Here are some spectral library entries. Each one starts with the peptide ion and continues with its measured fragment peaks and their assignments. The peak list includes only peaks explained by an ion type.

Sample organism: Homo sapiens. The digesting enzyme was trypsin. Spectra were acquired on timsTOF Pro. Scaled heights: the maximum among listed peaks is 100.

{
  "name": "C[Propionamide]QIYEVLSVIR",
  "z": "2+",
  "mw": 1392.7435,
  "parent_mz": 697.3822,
  "peaks": [[303.11, 9, "b2"], [416.20, 38, "b3"], [474.30, 20, "y4"], [570.36, 7, "y5-NH3"], [587.40, 14, "y5"], [686.46, 19, "y6"], [688.87, 28, "precursor-NH3 2+"], [790.35, 9, "b6-NH3"], [815.50, 18, "y7"], [816.50, 18, "y7 iso1"], [978.56, 100, "y8"], [1091.65, 57, "y9"]]
}
Posterior probability: 0.99

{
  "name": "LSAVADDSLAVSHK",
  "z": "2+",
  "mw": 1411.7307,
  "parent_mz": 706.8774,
  "peaks": [[201.12, 3, "b2"], [254.15, 13, "b3-H2O"], [272.16, 8, "b3"], [284.17, 7, "y2"], [329.18, 4, "SAVA internal"], [343.23, 18, "a4"], [353.22, 4, "b4-H2O"], [357.18, 3, "AVAD internal"], [371.21, 27, "y3"], [371.23, 6, "b4"], [387.19, 4, "DSLA internal"], [424.26, 3, "b5-H2O"], [470.28, 18, "y4"], [521.76, 4, "y10 2+"], [541.31, 22, "y5"], [571.30, 18, "y11 2+"], [597.81, 3, "y12-H2O 2+"], [606.81, 4, "y12 2+"], [650.33, 9, "y13 2+"], [654.40, 6, "y6"], [672.32, 11, "b7"], [741.33, 4, "b8-H2O"], [741.43, 21, "y7"], [856.45, 36, "y8"], [971.48, 56, "y9"], [1024.50, 7, "y10-H2O"], [1024.53, 3, "b11-H2O"], [1042.52, 100, "y10"], [1141.58, 23, "y11"], [1212.61, 9, "y12"]]
}
Posterior probability: 0.99